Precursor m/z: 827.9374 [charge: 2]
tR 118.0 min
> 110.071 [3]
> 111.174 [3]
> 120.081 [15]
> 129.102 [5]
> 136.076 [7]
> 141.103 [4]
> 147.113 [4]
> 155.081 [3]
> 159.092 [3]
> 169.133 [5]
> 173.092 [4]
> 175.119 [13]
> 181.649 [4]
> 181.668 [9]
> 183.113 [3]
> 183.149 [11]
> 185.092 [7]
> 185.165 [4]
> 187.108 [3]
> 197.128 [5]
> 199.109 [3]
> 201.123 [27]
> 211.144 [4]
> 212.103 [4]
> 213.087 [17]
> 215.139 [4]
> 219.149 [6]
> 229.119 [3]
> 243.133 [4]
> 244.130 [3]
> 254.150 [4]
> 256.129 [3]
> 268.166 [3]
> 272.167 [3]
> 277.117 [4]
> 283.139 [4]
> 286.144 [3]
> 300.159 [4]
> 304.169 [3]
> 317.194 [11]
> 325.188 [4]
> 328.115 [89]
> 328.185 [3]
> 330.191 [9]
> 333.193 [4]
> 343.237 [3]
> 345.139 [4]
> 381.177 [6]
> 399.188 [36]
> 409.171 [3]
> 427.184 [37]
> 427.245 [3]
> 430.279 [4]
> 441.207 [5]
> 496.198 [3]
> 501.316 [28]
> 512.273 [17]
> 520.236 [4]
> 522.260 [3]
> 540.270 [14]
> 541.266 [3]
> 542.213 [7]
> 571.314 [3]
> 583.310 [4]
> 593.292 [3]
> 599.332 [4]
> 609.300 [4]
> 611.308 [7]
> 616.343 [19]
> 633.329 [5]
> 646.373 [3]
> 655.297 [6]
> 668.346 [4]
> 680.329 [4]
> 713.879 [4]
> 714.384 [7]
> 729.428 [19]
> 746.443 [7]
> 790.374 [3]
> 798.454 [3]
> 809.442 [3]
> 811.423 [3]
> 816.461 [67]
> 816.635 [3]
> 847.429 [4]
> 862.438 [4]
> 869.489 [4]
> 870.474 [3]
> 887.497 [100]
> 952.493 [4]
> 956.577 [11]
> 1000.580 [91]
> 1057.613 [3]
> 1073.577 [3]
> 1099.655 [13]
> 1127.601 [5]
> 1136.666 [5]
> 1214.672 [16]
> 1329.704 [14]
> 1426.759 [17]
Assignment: DIPDDVLASLDAIAAR [0.99]
Formula: C71H119N19O26; Monoisotopic mass: 1653.8574 Da; Error: +1.7 ppm; Matched intensity: 66%; Bonds covered: 13 of 15; From protein: Antitoxin VapB2 (vapB2, O07227); Position in protein: 8-23; Organism: Mycobacterium tuberculosis; Measured neutral mass: 1653.860 Da; Residues the ladder does not order: D1-I2
Peaks accounted for: 175.119: y1 | 317.194: y3 | 430.279: y4 | 501.316: y5 | 616.343: y6 | 729.428: y7 | 816.461: y8 | 887.497: y9 | 1000.580: y10 | 1099.655: y11 | 1214.672: y12 | 1329.704: y13 | 1426.759: y14 | 713.879: y14^2 | 229.119: b2 | 655.297: b6 | 798.454: y8-18 | 869.489: y9-18 | 870.474: y9-17 | 599.332: y12-17^2 | 201.123: a2 | 183.149: internal IP-28 | 185.092: internal PD-28 | 211.144: internal IP | 213.087: internal PD | 300.159: internal LDA | 328.115: internal PDD | 328.185: internal DVL | 427.184: internal PDDV | 540.270: internal PDDVL | 611.308: internal PDDVLA
Apparently also in the isolation window: TAAFEIVDVLGTAPDVHALPVGNAGNITAYWK, charge 4, m/z 828.44; its peaks: 147.113: y1 | 173.092: b2 | 244.130: b3 | 333.193: y2 | 633.329: b6 | 668.346: y5 | 952.493: y8

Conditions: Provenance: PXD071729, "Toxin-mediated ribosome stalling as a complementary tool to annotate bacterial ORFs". organism=Mycobacterium tuberculosis H37Rv. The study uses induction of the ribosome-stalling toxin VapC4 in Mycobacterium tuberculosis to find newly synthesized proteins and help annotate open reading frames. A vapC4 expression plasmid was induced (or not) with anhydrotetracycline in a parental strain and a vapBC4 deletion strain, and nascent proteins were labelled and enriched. Proteins were subjected to digestion with trypsin. Data acquired on Orbitrap Eclipse.